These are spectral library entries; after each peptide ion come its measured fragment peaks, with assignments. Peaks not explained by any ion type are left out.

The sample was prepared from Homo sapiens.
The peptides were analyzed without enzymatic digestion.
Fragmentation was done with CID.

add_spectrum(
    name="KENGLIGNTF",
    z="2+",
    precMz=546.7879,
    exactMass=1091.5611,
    mz=np.array([166.086, 240.135, 244.094, 249.123, 258.145, 267.134, 273.119, 285.155, 363.166, 364.149, 372.188, 386.203, 420.188, 421.170, 438.198, 455.243, 455.739, 464.248, 524.285, 525.266, 542.294, 551.283, 637.367, 638.354, 655.378, 712.401, 721.388, 826.443, 835.437, 910.472, 927.491]),
    i=np.array([41, 19, 18, 71, 29, 74, 32, 23, 58, 23, 24, 26, 502, 39, 157, 48, 46, 180, 59, 88, 36, 91, 30, 37, 1000, 75, 36, 138, 25, 22, 213]),
    assignment=["y(1)", "b(2)-H2O", "internal-EN", "y(2)-H2O", "b(2)", "y(2)", "internal-GNT", "internal-NGL", "y(3)-H2O", "y(3)-NH3", "b(3)", "internal-IGNT", "y(4)-H2O", "y(4)-NH3", "y(4)", "b(9)-H2O++", "b(9)-NH3++", "b(9)++", "b(5)-H2O", "b(5)-NH3", "b(5)", "y(5)", "b(6)-H2O", "b(6)-NH3", "b(6)", "b(7)", "y(7)", "b(8)", "y(8)", "b(9)-NH3", "b(9)"]
)
How sure: confident, 99%

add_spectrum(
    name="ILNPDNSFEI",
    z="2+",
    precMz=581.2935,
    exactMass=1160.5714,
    mz=np.array([199.181, 227.175, 243.134, 261.144, 341.218, 408.214, 495.245, 553.297, 609.288, 667.342, 690.274, 754.373, 803.358, 804.348, 821.368, 883.434, 884.417, 901.442, 1013.455, 1030.484]),
    i=np.array([70, 91, 96, 69, 488, 61, 170, 77, 54, 267, 50, 104, 50, 57, 906, 31, 53, 234, 128, 1000]),
    assignment=["a(2)", "b(2)", "y(2)-H2O", "y(2)", "b(3)", "y(3)", "y(4)", "b(5)", "y(5)", "b(6)", "internal-PDNSFE", "b(7)", "y(7)-H2O", "y(7)-NH3", "y(7)", "b(8)-H2O", "b(8)-NH3", "b(8)", "b(9)-NH3", "b(9)"]
)
How sure: confident, 99%